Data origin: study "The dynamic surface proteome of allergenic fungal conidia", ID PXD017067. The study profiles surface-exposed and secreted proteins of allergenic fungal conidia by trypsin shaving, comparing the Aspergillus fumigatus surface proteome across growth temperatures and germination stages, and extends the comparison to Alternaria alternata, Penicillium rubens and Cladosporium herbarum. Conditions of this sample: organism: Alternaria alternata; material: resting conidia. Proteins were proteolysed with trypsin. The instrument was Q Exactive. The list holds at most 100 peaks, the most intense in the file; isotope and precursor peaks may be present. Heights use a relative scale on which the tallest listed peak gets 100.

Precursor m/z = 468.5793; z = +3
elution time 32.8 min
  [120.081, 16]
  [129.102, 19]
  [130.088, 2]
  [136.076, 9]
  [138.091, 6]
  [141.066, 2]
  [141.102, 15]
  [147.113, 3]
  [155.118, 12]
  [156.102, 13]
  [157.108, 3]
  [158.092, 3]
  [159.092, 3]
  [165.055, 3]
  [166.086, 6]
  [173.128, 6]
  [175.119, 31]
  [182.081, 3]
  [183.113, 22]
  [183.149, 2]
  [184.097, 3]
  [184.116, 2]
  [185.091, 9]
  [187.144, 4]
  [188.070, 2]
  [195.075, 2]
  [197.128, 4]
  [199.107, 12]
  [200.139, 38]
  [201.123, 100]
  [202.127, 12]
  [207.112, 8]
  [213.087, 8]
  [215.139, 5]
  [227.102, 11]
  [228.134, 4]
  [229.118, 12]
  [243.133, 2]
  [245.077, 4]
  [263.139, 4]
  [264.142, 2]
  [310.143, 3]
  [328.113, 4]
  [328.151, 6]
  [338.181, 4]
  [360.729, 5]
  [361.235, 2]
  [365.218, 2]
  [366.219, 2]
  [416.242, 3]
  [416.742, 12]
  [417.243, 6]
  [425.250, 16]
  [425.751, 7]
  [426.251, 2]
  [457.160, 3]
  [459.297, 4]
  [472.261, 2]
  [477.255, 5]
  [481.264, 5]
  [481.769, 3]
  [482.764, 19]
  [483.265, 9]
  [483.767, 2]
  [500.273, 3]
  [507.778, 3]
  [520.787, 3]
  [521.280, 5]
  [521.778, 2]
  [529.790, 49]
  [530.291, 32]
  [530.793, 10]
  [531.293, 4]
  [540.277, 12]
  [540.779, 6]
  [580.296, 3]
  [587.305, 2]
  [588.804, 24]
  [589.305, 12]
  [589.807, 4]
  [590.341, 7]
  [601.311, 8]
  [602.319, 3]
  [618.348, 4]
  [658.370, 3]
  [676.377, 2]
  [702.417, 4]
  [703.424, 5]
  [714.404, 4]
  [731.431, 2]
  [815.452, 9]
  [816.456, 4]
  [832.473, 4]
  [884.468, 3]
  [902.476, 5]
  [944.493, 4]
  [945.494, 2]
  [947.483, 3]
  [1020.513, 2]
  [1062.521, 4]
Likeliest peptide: NLPDDELLRYR
Reliability: firm, 99%
Mods: none; Formula: C61H98N18O20; Calculated monoisotopic mass: 1402.7205 Da; Mass error: -3.1 ppm; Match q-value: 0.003; Observed mass: 1402.716 Da
Labelled peaks: 136.076 immonium Y | 157.108 y1-18 | 158.092 y1-17 | 175.119 y1 | 200.139 a2 | 228.134 b2 | 328.113 internal PDD | 338.181 y2 | 360.729 y5^2 | 416.242 y6-18^2 | 416.742 y6-17^2 | 417.243 y6-17^2 isotope | 425.250 y6^2 | 425.751 y6^2 isotope | 426.251 y6^2 2nd isotope | 457.160 internal PDDE | 477.255 y3-17 | 482.764 y7^2 | 483.265 y7^2 isotope | 483.767 y7^2 2nd isotope | 540.277 y8^2 | 540.779 y8^2 isotope | 580.296 y9-17^2 | 588.804 y9^2 | 589.305 y9^2 isotope | 589.807 y9^2 2nd isotope | 590.341 y4-17 | 703.424 y5-17 | 832.473 y6-17 | 1062.521 y8-17